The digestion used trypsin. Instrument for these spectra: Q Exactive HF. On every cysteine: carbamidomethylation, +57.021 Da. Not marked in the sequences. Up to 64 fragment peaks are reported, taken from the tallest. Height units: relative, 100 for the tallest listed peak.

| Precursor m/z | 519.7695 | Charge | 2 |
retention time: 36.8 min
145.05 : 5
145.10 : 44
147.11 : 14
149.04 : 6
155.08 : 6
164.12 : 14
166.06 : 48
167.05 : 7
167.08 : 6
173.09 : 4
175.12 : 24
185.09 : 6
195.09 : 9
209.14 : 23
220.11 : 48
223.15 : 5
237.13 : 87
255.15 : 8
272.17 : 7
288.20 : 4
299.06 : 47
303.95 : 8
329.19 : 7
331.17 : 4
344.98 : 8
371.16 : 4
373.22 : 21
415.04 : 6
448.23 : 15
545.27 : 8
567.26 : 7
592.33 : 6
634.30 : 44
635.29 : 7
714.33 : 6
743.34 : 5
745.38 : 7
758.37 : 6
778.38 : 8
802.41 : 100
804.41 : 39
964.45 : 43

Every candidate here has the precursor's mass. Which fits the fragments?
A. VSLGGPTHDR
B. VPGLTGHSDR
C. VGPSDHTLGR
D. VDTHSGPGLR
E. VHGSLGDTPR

(E)
How many b and y ions match? 1 for A, 1 for B, 1 for C, 2 for D and 7 for E.

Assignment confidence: 0.99
Explained peaks: 175.12 is y1; 209.14 is a2; 237.13 is b2; 255.15 is y2-NH3; 272.17 is y2; 371.16 is int(GDTP); 373.22 is y3; 545.27 is y5; 745.38 is y7; 802.41 is y8